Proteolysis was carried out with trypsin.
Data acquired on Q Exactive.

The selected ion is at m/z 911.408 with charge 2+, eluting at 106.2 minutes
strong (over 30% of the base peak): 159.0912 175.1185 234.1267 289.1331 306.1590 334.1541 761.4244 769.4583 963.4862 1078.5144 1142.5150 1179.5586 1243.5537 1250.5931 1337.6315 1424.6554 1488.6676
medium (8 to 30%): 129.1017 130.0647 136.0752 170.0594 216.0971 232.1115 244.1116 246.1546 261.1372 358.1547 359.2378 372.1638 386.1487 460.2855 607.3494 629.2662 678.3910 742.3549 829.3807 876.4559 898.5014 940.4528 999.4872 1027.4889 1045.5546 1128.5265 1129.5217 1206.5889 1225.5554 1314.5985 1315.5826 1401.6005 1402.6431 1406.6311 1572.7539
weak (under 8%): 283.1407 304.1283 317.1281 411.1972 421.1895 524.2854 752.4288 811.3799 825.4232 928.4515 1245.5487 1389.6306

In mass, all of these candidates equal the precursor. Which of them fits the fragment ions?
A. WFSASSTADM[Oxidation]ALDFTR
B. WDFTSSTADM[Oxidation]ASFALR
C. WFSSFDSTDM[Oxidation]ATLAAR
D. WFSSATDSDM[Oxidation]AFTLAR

Pick D, WFSSATDSDM[Oxidation]AFTLAR. Matches (b and y ions) = 5 for A, 2 for B, 6 for C and 15 for D.

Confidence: firm
Marked peaks:
159.0912  immonium W
175.1185  y1
246.1546  y2
306.1590  a2
334.1541  b2
359.2378  y3
421.1895  b3
460.2855  y4
607.3494  y5
678.3910  y6
761.4244  y7-CH4SO
825.4232  y7
876.4559  y8-CH4SO
940.4528  y8
963.4862  y9-CH4SO
1027.4889  y9
1078.5144  y10-CH4SO
1142.5150  y10
1179.5586  y11-CH4SO
1225.5554  y11-H2O
1243.5537  y11
1250.5931  y12-CH4SO
1314.5985  y12
1337.6315  y13-CH4SO
1424.6554  y14-CH4SO
1488.6676  y14